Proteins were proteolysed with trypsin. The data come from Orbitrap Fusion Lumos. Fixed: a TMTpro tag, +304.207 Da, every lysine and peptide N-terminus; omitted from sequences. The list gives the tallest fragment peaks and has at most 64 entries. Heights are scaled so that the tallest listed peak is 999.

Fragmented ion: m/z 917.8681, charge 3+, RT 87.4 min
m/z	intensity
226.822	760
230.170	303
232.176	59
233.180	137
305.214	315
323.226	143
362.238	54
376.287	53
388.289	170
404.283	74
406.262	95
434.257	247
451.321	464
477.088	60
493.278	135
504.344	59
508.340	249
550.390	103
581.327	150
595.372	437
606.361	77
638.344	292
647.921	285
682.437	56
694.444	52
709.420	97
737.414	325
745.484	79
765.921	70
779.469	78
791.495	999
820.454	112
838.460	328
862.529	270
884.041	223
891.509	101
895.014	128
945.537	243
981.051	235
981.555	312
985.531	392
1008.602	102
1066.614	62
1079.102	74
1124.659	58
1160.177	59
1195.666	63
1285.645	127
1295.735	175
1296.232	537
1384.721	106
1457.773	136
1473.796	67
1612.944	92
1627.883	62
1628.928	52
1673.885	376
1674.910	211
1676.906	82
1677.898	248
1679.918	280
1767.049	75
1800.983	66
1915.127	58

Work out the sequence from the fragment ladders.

Precursor m/z 917.8681, charge 3+, neutral mass 2750.582 Da.

y series, reading in from the C-terminus, initial value water plus a proton (19.018):
y1 451.321: +432.303 = K(+304.21)
y2 508.340: +57.019 = G
y3 595.372: +87.032 = S
y4 694.444: +99.072 = V
y5 791.495: +97.051 = P
y6 862.529: +71.034 = A
y(n) 1767.049: +904.520 = unidentified residues
Mass difference, last y ion to MH+: 984.54 = unidentified residues

Starting from a proton (1.007), the b series reads from the N-terminus:
b1 434.257: +433.250 = E with the terminal +304.21
b2 581.327: +147.070 = F
b3 638.344: +57.017 = G
b4 737.414: +99.070 = V
b5 838.460: +101.046 = T
b6 985.531: +147.071 = F
b8 1195.666: +210.135 = a mass that would fit L/I + P
b10 1457.773: +262.107 = a mass that would fit D + F

Between the cleavages of b 1457.773 and y 862.529, by the precursor mass: 432.30 = K(+304.21)

Reading, N- to C-terminus: EFGVTF{210.135}{262.107}KAPVSGK (unresolved stretches are given as masses).

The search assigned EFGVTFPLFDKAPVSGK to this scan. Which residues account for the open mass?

Gap 210.135 -> PL (210.137)
Gap 262.107 -> FD (262.095)
Its calculated mass is 2750.583 Da, and the precursor gives 2750.582.

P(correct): 99%
Peak annotations:
| m/z | ion |
|---|---|
| 791.495 | y5 |
| 451.321 | y1 |
| 595.372 | y3 |
| 985.531 | b6 |
| 838.460 | b5 |
| 737.414 | b4 |
| 305.214 | cleaved tag |
| 981.555 | b12²⁺ iso1 |
| 638.344 | b3 |
| 647.921 | y7²⁺ |
| 862.529 | y6 |
| 508.340 | y2 |
| 434.257 | b1 |
| 945.537 | b11²⁺ |
| 981.051 | b12²⁺ |
| 884.041 | y11²⁺ |
| 581.327 | b2 |
| 1457.773 | b10 |
| 820.454 | b5-H2O |
| 709.420 | a4 |
| 406.262 | a1 |
| 1767.049 | y11 |
| 1079.102 | b14²⁺ |
| 1195.666 | b8 |
| 504.344 | internal KA |
| 694.444 | y4 |